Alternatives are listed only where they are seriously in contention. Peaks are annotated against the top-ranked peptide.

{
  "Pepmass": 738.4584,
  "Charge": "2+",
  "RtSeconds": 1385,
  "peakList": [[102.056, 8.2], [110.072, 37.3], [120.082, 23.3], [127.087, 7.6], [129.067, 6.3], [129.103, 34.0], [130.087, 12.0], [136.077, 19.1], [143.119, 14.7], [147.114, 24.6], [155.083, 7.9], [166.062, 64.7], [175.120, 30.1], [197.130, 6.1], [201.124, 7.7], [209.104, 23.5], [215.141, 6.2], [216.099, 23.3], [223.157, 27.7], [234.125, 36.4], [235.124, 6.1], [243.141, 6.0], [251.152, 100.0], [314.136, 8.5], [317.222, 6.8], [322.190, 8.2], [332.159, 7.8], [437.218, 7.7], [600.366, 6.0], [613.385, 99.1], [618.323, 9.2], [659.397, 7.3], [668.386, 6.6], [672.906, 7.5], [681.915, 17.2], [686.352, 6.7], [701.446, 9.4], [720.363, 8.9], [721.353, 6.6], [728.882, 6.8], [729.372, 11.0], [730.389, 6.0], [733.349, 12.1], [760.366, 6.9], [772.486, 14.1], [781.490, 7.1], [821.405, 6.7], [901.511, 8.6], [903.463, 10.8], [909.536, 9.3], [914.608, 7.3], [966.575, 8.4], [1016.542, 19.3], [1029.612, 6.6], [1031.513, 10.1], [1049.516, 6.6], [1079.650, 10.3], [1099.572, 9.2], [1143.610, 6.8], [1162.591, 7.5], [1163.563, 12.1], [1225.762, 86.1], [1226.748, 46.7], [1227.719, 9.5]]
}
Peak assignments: 147.114 -> y1, 317.222 -> y3, 914.608 -> y8, 1225.762 -> y11, 613.385 -> y11++, 681.915 -> y12++, 251.152 -> b2, 129.103 -> y1-H2O, 130.087 -> y1-NH3, 672.906 -> y12-H2O++, 901.511 -> b8-NH3, 223.157 -> a2, 197.130 -> int(PV), 215.141 -> int(LT), 110.072 -> imm. H
Sequence: IHPVDK[Methyl]LTIQGLK, highly likely
Mods: methylation on K6
Calculated monoisotopic mass: 1474.8871 Da
Mass error: +10.2 ppm
Intensity explained: 44%
Bond coverage: 5 of 12
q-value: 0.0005
Protein: Aconitate hydratase, mitochondrial (ACO2, Q99798)
Location: 718-730
Neutral mass: 1474.902 Da

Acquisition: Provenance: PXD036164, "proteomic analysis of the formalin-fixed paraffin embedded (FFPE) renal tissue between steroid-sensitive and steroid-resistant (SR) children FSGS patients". The material is from Homo sapiens. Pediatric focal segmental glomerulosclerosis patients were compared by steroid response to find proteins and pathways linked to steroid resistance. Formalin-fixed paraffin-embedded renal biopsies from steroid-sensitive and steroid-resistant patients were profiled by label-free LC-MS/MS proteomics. Experimental condition: material: kidney biopsy, formalin-fixed paraffin-embedded; clinical group: focal segmental glomerulosclerosis (children). enzyme=trypsin. Which instrument and fragmentation? Q Exactive HF and HCD.